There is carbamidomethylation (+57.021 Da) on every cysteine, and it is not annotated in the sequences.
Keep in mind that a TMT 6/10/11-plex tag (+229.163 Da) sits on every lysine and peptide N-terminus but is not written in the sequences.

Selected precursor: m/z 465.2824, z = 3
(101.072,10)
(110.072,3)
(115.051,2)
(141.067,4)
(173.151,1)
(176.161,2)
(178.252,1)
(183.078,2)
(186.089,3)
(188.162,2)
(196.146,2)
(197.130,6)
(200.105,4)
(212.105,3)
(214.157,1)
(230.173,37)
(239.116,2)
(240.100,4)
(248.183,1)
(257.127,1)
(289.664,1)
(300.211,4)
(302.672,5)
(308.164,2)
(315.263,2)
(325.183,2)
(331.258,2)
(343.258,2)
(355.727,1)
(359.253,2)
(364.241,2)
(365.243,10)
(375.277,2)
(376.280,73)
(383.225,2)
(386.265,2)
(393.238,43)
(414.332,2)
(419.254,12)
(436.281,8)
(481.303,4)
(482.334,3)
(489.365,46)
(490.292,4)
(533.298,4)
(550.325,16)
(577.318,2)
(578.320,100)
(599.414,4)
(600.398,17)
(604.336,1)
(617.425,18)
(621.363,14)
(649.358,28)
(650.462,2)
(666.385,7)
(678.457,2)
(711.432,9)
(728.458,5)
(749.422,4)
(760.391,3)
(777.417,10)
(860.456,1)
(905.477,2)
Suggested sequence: YANAQQLK
Confidence: 99%
Alternative assignments: none
Modifications: only the fixed ones
Formula: C57[13C]8H106N14[15N]2O17
Monoisotopic mass: 1392.8131 Da
Error: +8.8 ppm
Matched intensity: 79%
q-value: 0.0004
Protein match: FAD linked oxidase domain protein (Dhaf_4383, B8FVI6)
Precursor neutral mass: 1392.825 Da
Order not fixed by the main ion series: A2-N3
Peak annotations:
(101.072,10) <imm Q>
(110.072,3) <n/a>
(115.051,2) <n/a>
(141.067,4) <n/a>
(173.151,1) <n/a>
(176.161,2) <n/a>
(178.252,1) <n/a>
(183.078,2) <n/a>
(186.089,3) <int AN>
(188.162,2) <n/a>
(196.146,2) <n/a>
(197.130,6) <n/a>
(200.105,4) <int AQ>
(212.105,3) <n/a>
(214.157,1) <n/a>
(230.173,37) <whole tag>
(239.116,2) <n/a>
(240.100,4) <n/a>
(248.183,1) <n/a>
(257.127,1) <int QQ>
(289.664,1) <n/a>
(300.211,4) <n/a>
(302.672,5) <n/a>
(308.164,2) <n/a>
(315.263,2) <n/a>
(325.183,2) <n/a>
(331.258,2) <n/a>
(343.258,2) <n/a>
(355.727,1) <n/a>
(359.253,2) <y1-NH3>
(364.241,2) <n/a>
(365.243,10) <a1>
(375.277,2) <n/a>
(376.280,73) <y1>
(383.225,2) <n/a>
(386.265,2) <n/a>
(393.238,43) <b1>
(414.332,2) <n/a>
(419.254,12) <n/a>
(436.281,8) <a2>
(481.303,4) <n/a>
(482.334,3) <n/a>
(489.365,46) <y2>
(490.292,4) <n/a>
(533.298,4) <n/a>
(550.325,16) <a3>
(577.318,2) <n/a>
(578.320,100) <b3>
(599.414,4) <y3-H2O>
(600.398,17) <y3-NH3>
(604.336,1) <n/a>
(617.425,18) <y3>
(621.363,14) <a4>
(649.358,28) <b4>
(650.462,2) <n/a>
(666.385,7) <n/a>
(678.457,2) <n/a>
(711.432,9) <n/a>
(728.458,5) <y4-NH3>
(749.422,4) <a5>
(760.391,3) <b5-NH3>
(777.417,10) <b5>
(860.456,1) <n/a>
(905.477,2) <b6>

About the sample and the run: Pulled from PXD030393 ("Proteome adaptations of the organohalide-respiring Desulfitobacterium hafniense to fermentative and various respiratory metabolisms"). The sample was sourced from Desulfitobacterium hafniense DCB-2. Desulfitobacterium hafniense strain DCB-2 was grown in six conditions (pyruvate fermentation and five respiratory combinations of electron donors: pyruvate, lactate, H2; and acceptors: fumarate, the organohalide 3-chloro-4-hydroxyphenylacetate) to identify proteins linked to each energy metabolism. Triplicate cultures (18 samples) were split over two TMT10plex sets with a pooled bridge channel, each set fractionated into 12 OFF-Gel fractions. Conditions of this sample: strain: DCB-2; material: cells; extract: OFF-Gel peptide fraction; fraction: 12. Digestion enzyme: trypsin. Tandem mass spectra were obtained on Orbitrap Fusion Lumos by means of HCD fragmentation.